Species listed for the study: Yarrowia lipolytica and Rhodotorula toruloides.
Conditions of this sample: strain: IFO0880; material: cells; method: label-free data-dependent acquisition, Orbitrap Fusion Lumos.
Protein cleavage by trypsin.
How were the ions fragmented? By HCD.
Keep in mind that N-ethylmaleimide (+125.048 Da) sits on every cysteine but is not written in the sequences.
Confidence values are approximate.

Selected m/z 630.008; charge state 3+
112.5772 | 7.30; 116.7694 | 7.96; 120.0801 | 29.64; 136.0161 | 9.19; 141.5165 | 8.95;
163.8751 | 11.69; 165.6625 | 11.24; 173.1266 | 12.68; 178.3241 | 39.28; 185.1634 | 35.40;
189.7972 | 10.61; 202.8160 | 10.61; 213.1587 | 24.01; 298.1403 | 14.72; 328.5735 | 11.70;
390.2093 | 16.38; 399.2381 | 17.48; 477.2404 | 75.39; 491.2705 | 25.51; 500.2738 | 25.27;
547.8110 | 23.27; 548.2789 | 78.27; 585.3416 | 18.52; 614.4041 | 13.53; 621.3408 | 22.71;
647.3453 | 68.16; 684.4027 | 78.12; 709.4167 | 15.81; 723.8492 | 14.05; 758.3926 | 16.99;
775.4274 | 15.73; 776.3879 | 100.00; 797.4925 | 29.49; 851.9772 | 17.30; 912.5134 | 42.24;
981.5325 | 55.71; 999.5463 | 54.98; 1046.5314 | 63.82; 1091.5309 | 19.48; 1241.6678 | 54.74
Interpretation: RLVTDVLDSLEVASSQR, 99%
Modified residues: none
Chemical formula: C79H138N24O29
Calculated monoisotopic mass: 1887.0062 Da
Backbone bonds with an ion: 9 of 16
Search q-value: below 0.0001
Cleavage: one end was not made by the enzyme
Stretches of unproven order: R1-V6, S15-R17
Matched peaks:
mz,ion
776.3879,y7
548.2789,y5
684.4027,b6
477.2404,y4
647.3453,y6
981.5325,b9-H2O
999.5463,b9
1241.6678,b11
912.5134,b8
185.1634,LV-CO internal
797.4925,b7
491.2705,b9-H2O^2
500.2738,b9^2
213.1587,LV internal
547.8110,b10-H2O^2
621.3408,b11^2
1091.5309,y10
390.2093,y3